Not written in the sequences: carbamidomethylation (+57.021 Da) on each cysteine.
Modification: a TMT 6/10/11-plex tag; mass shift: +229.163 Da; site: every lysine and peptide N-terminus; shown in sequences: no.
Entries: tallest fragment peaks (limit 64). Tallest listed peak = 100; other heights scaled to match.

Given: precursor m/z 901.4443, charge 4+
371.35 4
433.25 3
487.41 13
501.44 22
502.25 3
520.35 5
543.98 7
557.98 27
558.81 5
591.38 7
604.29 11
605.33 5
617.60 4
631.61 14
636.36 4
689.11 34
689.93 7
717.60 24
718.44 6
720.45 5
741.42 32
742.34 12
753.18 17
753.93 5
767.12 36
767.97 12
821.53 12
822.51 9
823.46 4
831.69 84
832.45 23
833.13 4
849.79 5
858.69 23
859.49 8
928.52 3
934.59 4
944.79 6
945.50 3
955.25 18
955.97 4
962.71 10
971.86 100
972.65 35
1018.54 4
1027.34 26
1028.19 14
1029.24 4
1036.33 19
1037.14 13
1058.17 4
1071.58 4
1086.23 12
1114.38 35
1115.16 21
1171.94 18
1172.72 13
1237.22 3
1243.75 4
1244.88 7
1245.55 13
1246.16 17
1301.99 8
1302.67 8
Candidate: CVDHPYLFDGVEPEPFEVGDHLTEASGK [very high, 99%]
Formula: C156[13C]8H242N36[15N]2O51S
Mass error: +1.1 ppm
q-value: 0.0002
Protein match: Chromodomain-helicase-DNA-binding protein 1-like (CHD1L, Q86WJ1)
Position in protein: 321-348
Taxon: Homo sapiens
Neutral mass: 3601.748 Da
Order not fixed by the main ion series: C1-D3, P5-Y6, P13-E14, P15-D20, G27-K28
Fragment assignments: b4++ (371.35) | y2 (433.25) | b6++ (501.44) | y3 (520.35) | b7++ (557.98) | y4 (591.38) | b3 (604.29) | b3 M+1 (605.33) | b8++ (631.61) | b9++ (689.11) | b10++ (717.60) | y5 (720.45) | b4 (741.42) | b4 M+1 (742.34) | b11++ (767.12) | y6 (821.53) | b12++ (831.69) | y14++ (858.69) | y7 (934.59) | y16-H2O++ (962.71) | y16++ (971.86) | y17++ (1036.33) | y8 (1071.58) | y19++ or b7 (1114.38) | y20++ or b18-H2O++ (1171.94) | y21++ (1245.55) | y22++ (1301.99)

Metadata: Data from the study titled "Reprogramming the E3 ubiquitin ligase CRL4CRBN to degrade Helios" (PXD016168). Source species: Homo sapiens. Recorded for this sample: run type: fraction series; strain: Jurkat; material: cells; health: T-cell acute lymphoblastic leukemia cell line; time: 4 hours; tmt channels: vehicle (DMSO) x3, ALV1 1 µM, ALV2 1 µM; fraction: 7. The sample was digested using trypsin. Precursors were fragmented using CID; instrument: Orbitrap Fusion Lumos. MS2 resolution: low (0.5 m/z tolerance).